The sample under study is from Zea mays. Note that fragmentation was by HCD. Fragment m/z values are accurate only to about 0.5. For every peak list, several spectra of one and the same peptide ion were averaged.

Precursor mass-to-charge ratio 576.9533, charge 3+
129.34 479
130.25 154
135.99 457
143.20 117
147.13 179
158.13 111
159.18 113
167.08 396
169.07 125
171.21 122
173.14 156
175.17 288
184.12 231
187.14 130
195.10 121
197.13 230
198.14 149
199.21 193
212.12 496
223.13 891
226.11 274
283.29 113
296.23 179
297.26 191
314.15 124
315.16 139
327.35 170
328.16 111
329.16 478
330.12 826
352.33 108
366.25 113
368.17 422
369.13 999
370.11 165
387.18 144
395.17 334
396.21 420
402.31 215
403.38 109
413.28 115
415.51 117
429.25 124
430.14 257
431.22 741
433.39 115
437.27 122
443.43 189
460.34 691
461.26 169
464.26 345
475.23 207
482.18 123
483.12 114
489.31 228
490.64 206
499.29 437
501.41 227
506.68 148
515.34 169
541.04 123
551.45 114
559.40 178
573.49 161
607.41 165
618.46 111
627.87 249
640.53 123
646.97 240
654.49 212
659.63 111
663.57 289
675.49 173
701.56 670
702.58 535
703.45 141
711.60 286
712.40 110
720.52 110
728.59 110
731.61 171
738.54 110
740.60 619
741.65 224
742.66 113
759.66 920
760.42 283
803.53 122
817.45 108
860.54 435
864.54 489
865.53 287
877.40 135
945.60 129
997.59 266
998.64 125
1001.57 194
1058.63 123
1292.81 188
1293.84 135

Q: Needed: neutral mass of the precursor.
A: Using (m/z − 1.00728) × 3, the mass is 1727.838 Da.

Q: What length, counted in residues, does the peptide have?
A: A total of 16 residues.

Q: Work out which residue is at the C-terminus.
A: That is arginine (R).

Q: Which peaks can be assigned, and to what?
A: y1 175.17; y4 460.34; y5 573.49; y7 701.56; y8 864.54; y9 1001.57; y9²⁺ 501.41; y11²⁺ 618.46; y12 1292.81; y12²⁺ 646.97; y14²⁺ 759.66; b2 212.12; b4 437.27; y1-NH3 158.13; b2-NH3 195.10; imm. Y 135.99; y4 iso1 461.26; y12 iso1 1293.84

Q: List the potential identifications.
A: {"PNPQGSFHYGAIPTSR": 0.99}

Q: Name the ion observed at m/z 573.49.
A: The ion at m/z 573.49 is y5, corresponding to the last 5 residues (IPTSR), charge 1+.

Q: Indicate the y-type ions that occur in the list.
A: y1, y4, y5, y7, y8, y9, y11, y12 and y14.

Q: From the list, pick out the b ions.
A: b2 and b4.